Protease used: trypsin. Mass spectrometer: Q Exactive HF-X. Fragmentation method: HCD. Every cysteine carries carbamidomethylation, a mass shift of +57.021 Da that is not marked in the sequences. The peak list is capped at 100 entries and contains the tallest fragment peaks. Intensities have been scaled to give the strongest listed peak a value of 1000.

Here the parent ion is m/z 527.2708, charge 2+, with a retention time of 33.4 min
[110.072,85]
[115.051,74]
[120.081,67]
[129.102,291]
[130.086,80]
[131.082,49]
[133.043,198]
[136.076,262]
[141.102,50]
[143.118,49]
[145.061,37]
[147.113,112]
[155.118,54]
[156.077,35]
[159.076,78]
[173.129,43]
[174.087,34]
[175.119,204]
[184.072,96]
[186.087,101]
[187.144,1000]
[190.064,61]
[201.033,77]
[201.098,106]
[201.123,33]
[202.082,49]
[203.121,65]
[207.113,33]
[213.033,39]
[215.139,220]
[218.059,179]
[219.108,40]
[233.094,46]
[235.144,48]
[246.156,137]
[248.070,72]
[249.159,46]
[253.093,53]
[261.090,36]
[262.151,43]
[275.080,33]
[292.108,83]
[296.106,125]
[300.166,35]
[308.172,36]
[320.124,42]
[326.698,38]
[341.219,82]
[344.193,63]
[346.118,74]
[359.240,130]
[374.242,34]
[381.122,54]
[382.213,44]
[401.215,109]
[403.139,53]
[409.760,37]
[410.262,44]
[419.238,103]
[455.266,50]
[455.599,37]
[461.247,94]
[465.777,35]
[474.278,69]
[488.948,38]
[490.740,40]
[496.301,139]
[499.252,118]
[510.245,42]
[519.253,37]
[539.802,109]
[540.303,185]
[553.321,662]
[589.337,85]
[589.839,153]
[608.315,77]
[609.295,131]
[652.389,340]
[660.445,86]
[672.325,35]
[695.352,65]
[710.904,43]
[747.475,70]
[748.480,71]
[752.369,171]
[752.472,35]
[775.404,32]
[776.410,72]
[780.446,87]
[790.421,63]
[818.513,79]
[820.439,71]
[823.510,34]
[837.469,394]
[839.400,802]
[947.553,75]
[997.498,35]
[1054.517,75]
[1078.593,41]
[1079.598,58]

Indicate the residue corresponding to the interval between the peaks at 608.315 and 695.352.
The residue mass of serine (S) is 87.032, which matches the gap of 87.037.

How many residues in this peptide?
Length: 10 residues.

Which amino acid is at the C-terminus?
Residue: arginine (R).

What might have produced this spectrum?
TLSGSFAQSR (0.99)

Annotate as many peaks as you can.
120.081 -> F immonium, 175.119 -> y1, 187.144 -> a2, 215.139 -> b2, 262.151 -> y2, 461.247 -> y4, 608.315 -> y5, 695.352 -> y6, 752.369 -> y7, 839.400 -> y8